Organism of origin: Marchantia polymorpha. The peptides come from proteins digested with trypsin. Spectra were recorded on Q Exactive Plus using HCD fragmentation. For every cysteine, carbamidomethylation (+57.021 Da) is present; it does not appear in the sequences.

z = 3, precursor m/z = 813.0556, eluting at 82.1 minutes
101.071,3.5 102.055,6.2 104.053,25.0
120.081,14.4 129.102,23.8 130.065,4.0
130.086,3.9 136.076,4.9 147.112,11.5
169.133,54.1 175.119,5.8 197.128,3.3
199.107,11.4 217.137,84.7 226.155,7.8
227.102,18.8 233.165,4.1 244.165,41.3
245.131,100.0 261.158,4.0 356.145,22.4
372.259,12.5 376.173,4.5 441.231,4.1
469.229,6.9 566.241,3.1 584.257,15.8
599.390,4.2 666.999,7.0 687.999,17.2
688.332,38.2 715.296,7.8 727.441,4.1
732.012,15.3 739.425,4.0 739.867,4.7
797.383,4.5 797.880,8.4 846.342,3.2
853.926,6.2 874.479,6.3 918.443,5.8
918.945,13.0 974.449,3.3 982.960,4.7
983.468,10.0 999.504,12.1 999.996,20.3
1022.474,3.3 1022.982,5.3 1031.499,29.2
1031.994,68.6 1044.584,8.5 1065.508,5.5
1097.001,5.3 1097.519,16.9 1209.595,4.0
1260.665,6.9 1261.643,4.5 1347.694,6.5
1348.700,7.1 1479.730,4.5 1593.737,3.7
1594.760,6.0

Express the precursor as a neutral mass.
2436.145 Da, which is the difference m/z − 1.00728 multiplied by 3.

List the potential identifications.
LMMPEEIDMSSEGLM(ox)QNLKPK, 99%

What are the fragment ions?
y1 at 147.112 | y2 at 244.165 | y3 at 372.259 | y5 at 599.390 | y6 at 727.441 | y7 at 874.479 | y9 at 1044.584 | y11 at 1260.665 | y12 at 1347.694 | y13^2+ at 739.867 | y14 at 1593.737 | y14^2+ at 797.383 | y15^2+ at 853.926 | y16^2+ at 918.443 | y17^2+ at 982.960 | y18^2+ at 1031.499 | y18^3+ at 687.999 | y19^2+ at 1097.001 | b2 at 245.131 | b3 at 376.173 | y1-H2O at 129.102 | y1-NH3 at 130.086 | y2-H2O at 226.155 | y17-NH3^2+ at 974.449 | y18-H2O^2+ at 1022.474 | y18-NH3^2+ at 1022.982 | b5-H2O at 584.257 | a2 at 217.137 | int. PE-CO at 199.107 | int. PE at 227.102 | int. PEE at 356.145 | int. PEEI at 469.229 | int. PEEIDM at 715.296 | imm Q at 101.071 | imm E at 102.055 | imm M at 104.053 | y18^3+ isotope at 688.332 | y14^2+ isotope at 797.880 | y17^2+ isotope at 983.468 | y18^2+ isotope at 1031.994 | y12 isotope at 1348.700